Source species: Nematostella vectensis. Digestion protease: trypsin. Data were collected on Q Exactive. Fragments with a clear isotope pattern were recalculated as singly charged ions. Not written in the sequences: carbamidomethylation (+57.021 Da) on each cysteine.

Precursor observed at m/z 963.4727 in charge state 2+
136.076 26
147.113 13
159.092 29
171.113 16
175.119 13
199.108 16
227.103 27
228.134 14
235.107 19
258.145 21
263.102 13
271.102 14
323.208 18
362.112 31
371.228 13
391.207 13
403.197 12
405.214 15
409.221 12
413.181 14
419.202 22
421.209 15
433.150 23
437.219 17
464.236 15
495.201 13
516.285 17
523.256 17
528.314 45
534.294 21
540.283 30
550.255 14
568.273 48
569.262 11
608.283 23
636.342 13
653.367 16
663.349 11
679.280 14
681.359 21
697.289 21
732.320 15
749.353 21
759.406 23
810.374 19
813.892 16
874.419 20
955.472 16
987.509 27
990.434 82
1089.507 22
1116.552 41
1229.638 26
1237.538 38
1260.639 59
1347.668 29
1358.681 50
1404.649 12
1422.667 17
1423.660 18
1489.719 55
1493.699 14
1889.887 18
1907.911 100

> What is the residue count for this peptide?
16 residues long.

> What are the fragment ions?
| m/z | ion |
|---|---|
| 175.119 | y1 |
| 409.221 | a4 |
| 419.202 | b4-H2O |
| 437.219 | b4 |
| 679.280 | b6-H2O |
| 697.289 | b6 |
| 759.406 | y6 |
| 810.374 | b7 |
| 813.892 | y13++ |
| 874.419 | y7 |
| 987.509 | y8 |
| 1116.552 | y9 |
| 1229.638 | y10 |
| 1358.681 | y11 |
| 1489.719 | y12 |

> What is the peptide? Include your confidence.
1) ELGHMELEIDEVLNER [90%]

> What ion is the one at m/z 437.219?
m/z 437.219 is labelled b4, which refers to the first 4 residues (ELGH), charge 1+.

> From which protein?
Uncharacterized protein (NEMVEDRAFT_v1g63023, A7RM94), residues 83 to 98.